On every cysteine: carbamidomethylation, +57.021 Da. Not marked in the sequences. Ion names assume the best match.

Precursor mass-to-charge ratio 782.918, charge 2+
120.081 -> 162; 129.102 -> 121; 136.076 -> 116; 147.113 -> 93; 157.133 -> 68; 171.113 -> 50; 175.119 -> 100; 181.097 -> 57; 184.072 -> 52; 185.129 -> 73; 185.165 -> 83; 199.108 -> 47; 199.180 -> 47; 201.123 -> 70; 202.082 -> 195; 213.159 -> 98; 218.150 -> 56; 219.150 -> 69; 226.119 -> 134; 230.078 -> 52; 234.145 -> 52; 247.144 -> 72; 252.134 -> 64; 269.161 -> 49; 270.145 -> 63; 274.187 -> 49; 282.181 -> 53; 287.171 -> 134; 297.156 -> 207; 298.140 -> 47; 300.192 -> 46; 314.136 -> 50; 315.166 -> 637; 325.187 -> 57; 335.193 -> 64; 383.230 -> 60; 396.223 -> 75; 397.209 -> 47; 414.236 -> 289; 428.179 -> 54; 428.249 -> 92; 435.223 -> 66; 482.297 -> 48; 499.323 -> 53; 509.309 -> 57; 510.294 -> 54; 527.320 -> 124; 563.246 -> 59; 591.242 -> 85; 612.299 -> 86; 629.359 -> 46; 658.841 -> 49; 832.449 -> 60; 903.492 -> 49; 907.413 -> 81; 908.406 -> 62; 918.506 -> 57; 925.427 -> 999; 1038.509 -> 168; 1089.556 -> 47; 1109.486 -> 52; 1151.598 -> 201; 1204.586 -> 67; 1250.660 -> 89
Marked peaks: y8 (925.427); b3 (315.166); b4 (414.236); b3-H2O (297.156); y10 (1151.598); b2 (202.082); y9 (1038.509); a3 (287.171); b5 (527.320); y1-H2O (129.102); imm. Y (136.076); int LV (213.159); y1 (147.113); y11 (1250.660); y5 (612.299); int PSENY (591.242); int LV-CO (185.165); y8-H2O (907.413); b4-H2O (396.223); int SL (201.123); y3 (335.193); y8-NH3 (908.406); b5-H2O (509.309); int PSEN (428.179); b5-NH3 (510.294); a5 (499.323); int SLV-H2O (282.181); b2-H2O (184.072); y2 (234.145); int PSE (314.136); b3-NH3 (298.140); b4-NH3 (397.209); int SLV (300.192)
Putative peptide: NSLVLIPSENYTSK
Estimated confidence: very strong, 99%
Modifications: none
Matched intensity: 70%
Cleavages seen: 9 of 13
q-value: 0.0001

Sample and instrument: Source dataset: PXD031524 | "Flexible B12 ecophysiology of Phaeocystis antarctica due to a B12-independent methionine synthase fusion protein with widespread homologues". Source species: Phaeocystis antarctica. Digested with trypsin. Spectrometer: Q Exactive.